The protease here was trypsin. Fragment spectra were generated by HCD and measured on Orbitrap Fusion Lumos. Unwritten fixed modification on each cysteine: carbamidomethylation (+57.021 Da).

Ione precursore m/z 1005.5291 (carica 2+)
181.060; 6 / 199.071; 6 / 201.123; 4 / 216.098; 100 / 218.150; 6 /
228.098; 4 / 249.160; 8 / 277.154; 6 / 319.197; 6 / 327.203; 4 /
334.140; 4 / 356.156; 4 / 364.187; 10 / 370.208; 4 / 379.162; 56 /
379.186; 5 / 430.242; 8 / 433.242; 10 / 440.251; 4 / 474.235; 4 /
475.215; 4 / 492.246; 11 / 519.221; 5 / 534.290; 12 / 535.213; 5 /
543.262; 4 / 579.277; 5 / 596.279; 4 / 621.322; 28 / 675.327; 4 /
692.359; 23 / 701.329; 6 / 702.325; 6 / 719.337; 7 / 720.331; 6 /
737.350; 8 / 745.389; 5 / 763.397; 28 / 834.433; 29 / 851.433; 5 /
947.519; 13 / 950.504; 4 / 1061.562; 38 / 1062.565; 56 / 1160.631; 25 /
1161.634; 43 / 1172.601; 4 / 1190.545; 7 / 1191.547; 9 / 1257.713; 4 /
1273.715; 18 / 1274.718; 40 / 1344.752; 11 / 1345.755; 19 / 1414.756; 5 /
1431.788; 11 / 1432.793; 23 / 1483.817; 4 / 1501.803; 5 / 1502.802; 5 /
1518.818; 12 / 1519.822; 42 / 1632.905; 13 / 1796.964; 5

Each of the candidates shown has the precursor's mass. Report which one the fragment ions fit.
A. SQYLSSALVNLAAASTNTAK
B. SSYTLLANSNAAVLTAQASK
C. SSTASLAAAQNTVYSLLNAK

A

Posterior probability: 0.99
Peaks accounted for:
199.07: b2-NH3
201.12: y2-NH3
216.10: b2
218.15: y2
249.16: int YL-CO
277.15: int YL
319.20: y3
327.20: int LVN
364.19: int YLS
370.21: int NLAA
379.16: b3
433.24: y4
474.24: b4-H2O
492.25: b4
534.29: y5
579.28: b5
621.32: y6
675.33: y7-NH3
692.36: y7
719.34: b7-H2O
737.35: b7
745.39: y8-H2O
763.40: y8
834.43: y9
947.52: y10
1061.56: y11
1160.63: y12
1273.72: y13
1344.75: y14
1414.76: y15-NH3
1431.79: y15
1501.80: y16-NH3
1502.80: y16-NH3 13C
1518.82: y16